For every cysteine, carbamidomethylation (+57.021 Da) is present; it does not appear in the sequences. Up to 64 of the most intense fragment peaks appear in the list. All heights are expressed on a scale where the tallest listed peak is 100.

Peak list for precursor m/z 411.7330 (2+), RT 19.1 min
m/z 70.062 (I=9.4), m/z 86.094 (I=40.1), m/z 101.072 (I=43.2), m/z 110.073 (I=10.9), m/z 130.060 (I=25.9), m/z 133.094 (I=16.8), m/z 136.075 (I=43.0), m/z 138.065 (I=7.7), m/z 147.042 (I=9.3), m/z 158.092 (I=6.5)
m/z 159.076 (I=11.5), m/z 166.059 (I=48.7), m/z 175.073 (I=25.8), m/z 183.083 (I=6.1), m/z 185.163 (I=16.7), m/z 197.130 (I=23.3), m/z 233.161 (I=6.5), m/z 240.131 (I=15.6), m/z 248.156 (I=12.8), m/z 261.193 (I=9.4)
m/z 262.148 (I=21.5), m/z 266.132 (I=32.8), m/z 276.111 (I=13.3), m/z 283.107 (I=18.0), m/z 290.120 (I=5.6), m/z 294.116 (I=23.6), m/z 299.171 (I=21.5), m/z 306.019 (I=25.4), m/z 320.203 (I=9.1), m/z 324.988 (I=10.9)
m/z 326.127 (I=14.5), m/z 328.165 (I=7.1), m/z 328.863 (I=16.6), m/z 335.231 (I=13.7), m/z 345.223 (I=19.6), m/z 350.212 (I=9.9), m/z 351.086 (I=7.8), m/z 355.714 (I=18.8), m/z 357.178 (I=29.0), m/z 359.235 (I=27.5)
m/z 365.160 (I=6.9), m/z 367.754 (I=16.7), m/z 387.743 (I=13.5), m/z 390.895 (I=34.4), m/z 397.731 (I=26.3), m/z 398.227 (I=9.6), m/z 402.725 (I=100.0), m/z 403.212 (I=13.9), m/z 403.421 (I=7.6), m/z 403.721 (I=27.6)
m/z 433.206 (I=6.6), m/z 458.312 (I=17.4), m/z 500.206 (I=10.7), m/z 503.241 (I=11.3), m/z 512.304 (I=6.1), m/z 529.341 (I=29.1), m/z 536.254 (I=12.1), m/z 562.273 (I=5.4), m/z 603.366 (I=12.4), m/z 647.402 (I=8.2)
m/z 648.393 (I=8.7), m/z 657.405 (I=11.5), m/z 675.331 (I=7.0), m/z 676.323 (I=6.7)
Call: (+27.99)-HQAVALR
Conf.: very likely
Alternative assignments: none found
PTMs: formylation on the N-terminus; Theoretical neutral mass: 821.4508 Da; Precursor error: +0.8 ppm; Matched intensity: 33%; Bonds covered: 4 of 6; Measured neutral mass: 821.451 Da; Order not fixed by the main ion series: A5-R7
Fragment assignments: {"86.094": "imm. L/I", "110.073": "imm. H", "138.065": "a1", "158.092": "y1-NH3", "166.059": "b1", "276.111": "b2-H2O", "294.116": "b2", "299.171": "internal QAV", "359.235": "y3", "365.160": "b3", "402.725": "precursor-H2O 2+", "403.212": "precursor-NH3 2+", "458.312": "y4", "529.341": "y5", "657.405": "y6"}

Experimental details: Organism: Morus alba. Sample details: material: suspension culture cells; extract: total protein, phenol extraction, tryptic digest; treatment: control (unelicited); time: 72 h. Protease for the digest: trypsin. Acquisition details: instrument 6550 iFunnel Q-TOF LC/MS, fragmentation CID.